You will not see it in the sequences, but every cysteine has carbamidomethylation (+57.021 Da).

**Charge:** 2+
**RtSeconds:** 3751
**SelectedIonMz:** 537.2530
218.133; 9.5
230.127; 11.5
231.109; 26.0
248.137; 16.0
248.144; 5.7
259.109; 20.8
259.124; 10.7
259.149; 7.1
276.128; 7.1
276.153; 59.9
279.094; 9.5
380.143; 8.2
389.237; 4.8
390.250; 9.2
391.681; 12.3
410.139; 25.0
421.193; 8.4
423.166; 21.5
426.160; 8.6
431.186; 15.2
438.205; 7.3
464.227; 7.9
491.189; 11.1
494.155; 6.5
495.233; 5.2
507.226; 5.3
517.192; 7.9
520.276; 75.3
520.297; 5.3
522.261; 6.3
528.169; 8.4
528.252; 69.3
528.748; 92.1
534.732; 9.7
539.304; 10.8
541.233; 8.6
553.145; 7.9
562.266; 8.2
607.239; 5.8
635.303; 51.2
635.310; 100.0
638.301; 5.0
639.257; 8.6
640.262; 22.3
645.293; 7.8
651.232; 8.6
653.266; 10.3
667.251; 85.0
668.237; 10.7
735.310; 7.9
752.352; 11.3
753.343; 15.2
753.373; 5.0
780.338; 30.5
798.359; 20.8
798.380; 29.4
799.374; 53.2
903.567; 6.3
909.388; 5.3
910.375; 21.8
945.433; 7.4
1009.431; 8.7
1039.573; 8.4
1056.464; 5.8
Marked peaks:
276.153,y2+ +EK
389.237,y3+ +I
520.276,y4+ +M
635.310,y5+ +D
945.433,y7+ +FY
276.128,b2+ +QF
259.124,y2-NH3+
259.109,b2-NH3+
667.251,b5-H2O+
668.237,b5-NH3+
780.338,b6-H2O+
909.388,b7-H2O+
248.137,a2+
528.252,precursor-H2O++
279.094,int. YD
410.139,int. YDM
426.160,int. FYD
Best candidate: QFYDMIEK
Posterior probability: 0.99
Lower-ranked matches: n/a
Elemental formula: C49H72N10O15S
Precursor error: +1.4 ppm
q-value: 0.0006
Measured neutral mass: 1072.491 Da
Peptide ends: one end was not made by the enzyme
Residues whose order the peaks leave open: E7-K8

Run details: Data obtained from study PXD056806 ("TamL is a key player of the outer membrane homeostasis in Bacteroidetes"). The sample derives from Flavobacterium johnsoniae. The sample: medium: CYE medium. The digestion used trypsin. The mass spectrometer was timsTOF Pro.